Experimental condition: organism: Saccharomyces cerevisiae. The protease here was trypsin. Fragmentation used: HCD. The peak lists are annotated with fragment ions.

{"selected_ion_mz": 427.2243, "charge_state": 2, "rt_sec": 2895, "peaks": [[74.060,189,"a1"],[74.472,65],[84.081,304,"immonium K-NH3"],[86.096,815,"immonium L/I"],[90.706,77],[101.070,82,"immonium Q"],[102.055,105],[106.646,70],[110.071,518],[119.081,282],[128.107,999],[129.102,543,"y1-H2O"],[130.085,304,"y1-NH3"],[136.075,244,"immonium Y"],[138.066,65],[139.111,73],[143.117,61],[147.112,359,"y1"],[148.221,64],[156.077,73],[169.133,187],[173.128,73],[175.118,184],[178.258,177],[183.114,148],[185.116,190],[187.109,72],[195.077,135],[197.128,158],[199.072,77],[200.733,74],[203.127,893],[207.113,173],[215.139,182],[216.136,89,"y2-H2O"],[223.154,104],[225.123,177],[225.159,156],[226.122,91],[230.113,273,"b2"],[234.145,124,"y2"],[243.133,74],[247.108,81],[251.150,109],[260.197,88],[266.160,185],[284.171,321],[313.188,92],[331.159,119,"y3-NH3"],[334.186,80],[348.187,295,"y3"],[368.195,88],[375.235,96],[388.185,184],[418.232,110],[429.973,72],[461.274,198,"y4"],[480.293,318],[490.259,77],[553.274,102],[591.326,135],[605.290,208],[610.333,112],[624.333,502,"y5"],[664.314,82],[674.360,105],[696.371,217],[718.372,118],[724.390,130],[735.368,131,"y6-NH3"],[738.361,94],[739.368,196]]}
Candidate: TQYLNSK
How sure: very strong
PTMs: none
Elemental formula: C37H60N10O13
Calculated mass: 852.4341 Da
Bonds covered: 5 of 6
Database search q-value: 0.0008